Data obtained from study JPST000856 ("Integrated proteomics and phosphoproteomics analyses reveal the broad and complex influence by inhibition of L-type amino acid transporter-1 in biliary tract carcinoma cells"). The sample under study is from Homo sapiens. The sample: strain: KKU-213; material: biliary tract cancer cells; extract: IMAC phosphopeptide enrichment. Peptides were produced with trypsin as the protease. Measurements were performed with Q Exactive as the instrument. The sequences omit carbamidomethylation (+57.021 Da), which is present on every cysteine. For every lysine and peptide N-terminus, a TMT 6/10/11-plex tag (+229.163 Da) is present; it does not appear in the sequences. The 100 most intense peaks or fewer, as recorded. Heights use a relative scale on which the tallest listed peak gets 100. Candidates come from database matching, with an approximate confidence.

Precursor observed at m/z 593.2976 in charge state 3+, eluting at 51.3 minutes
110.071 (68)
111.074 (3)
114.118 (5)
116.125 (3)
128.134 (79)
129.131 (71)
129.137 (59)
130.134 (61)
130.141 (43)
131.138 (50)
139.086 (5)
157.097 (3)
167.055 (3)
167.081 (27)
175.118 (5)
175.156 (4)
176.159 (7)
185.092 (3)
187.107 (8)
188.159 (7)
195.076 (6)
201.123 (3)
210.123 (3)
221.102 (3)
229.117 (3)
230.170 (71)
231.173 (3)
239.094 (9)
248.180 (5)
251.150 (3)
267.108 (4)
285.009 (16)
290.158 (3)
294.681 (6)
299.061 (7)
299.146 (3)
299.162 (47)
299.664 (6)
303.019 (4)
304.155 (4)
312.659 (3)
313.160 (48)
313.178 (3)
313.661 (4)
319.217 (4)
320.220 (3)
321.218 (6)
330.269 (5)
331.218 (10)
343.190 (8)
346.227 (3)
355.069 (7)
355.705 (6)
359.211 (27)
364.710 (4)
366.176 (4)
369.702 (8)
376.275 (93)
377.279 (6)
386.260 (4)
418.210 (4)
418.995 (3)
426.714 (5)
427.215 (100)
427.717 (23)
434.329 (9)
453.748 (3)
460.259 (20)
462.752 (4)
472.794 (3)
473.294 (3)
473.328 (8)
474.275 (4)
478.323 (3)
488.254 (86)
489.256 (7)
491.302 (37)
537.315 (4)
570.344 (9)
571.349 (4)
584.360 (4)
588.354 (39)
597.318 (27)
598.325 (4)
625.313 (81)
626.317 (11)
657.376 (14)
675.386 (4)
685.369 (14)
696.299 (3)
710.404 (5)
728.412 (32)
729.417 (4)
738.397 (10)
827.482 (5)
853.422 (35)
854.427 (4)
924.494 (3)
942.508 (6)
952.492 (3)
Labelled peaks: y1 at 376.275; y2 at 491.302; y3 at 588.354; y3++ at 294.681; b1 at 359.211; b2 at 488.254; b3 at 625.313; b3++ at 313.160; b4 at 738.397; b4++ at 369.702; b5 at 853.422; b5++ at 427.215; b6 at 952.492; y2-H2O at 473.294; y2-NH3 at 474.275; y3-H2O at 570.344; y4-H3PO4 at 657.376; y5-H3PO4 at 728.412; y5-H3PO4++ at 364.710; y6-H3PO4 at 827.482; y7-H3PO4 at 942.508; b3-H2O++ at 304.155; b5-H2O++ at 418.210; a1 at 331.218; a2 at 460.259; a3 at 597.318; a4 at 710.404; a6 at 924.494; internal LD-CO at 201.123; internal LD at 229.117; internal HL at 251.150; internal EH at 267.108; internal HLD at 366.176; immonium H at 110.071; intact tag at 230.170; reporter at 128.134; reporter at 129.131; reporter at 129.137; reporter at 130.134; reporter at 130.141; reporter at 131.138; immonium H isotope at 111.074; intact tag isotope at 231.173; b3++ isotope at 313.661; y1 isotope at 377.279; b5++ isotope at 427.717; b2 isotope at 489.256; y3-H2O isotope at 571.349; a3 isotope at 598.325; b3 isotope at 626.317; y5-H3PO4 isotope at 729.417; b5 isotope at 854.427
Matches:
  EEHLDVAS[Phospho]PDK [99%]
Modifications: phosphorylation on S8 | Calculated mass: 1776.8701 Da | Precursor error: +0.5 ppm | Bond coverage: 9 of 10 | Protein's organism: Homo sapiens | Order not shown by the fragments: A7-S8